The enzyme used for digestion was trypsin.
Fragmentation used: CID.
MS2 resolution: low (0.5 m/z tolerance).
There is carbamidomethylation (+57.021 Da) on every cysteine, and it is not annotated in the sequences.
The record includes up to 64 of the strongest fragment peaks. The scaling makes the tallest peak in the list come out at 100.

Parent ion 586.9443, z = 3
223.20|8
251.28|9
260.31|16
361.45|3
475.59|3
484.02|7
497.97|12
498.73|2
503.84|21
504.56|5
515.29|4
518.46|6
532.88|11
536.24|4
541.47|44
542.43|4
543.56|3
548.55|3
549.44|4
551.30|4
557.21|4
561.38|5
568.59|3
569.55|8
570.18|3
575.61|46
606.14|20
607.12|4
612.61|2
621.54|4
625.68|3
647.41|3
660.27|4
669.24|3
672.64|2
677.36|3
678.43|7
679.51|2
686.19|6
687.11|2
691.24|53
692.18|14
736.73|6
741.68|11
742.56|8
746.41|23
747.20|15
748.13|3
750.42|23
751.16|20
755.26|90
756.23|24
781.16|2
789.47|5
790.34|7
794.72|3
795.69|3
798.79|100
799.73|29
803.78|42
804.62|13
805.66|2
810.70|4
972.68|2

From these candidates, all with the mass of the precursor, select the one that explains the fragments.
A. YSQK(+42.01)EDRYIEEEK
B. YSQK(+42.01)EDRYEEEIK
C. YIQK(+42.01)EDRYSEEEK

YSQK(+42.01)EDRYEEEIK, candidate B. Per candidate, the matched b and y ions number 15 for A, 18 for B and 7 for C.

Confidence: 0.90
Peak labels: a2 223.20, b2 251.28, y2 260.31, y11+++ 503.84, y8++ 541.47, b4 549.44, y9++ 606.14, y5 647.41, b5-H2O 660.27, b5 678.43, b5 isotope 679.51, y10++ 691.24, b11-H2O++ or b11-NH3++ 741.68, b11++ 750.42, y11++ 755.26, y12++ 798.79